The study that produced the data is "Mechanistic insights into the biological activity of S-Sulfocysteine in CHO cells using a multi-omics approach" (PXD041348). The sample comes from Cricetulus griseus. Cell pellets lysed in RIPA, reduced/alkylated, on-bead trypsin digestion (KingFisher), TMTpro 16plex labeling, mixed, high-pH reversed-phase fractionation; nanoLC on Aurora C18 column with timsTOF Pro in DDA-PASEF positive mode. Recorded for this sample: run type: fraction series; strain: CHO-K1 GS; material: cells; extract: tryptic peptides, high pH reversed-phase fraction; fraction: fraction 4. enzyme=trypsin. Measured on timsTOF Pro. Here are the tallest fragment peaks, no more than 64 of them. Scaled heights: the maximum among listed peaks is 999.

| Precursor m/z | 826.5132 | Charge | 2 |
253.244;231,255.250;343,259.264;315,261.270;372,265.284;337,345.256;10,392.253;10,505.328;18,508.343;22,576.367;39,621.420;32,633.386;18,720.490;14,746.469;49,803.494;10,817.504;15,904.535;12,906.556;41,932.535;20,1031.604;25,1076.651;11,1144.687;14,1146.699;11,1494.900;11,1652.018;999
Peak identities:
508.343 → y2 +GK[TMTpro]
621.420 → y3 +L
720.490 → y4 +V
906.556 → y6 +GE
1076.651 → y8 +GI
392.253 → b1 +[TMTpro]-S
505.328 → b2 +L
576.367 → b3 +A
633.386 → b4 +G
746.469 → b5 +I
803.494 → b6 +G
932.535 → b7 +E
1031.604 → b8 +V
1144.687 → b9 +L
904.535 → a7
817.504 → precursor-H2O(2+)
1652.018 → precursor
Rank 1: [TMTpro]-SLAGIGEVLGK[TMTpro] - 90%
Error: -2.8 ppm
Share of listed intensity explained: 45%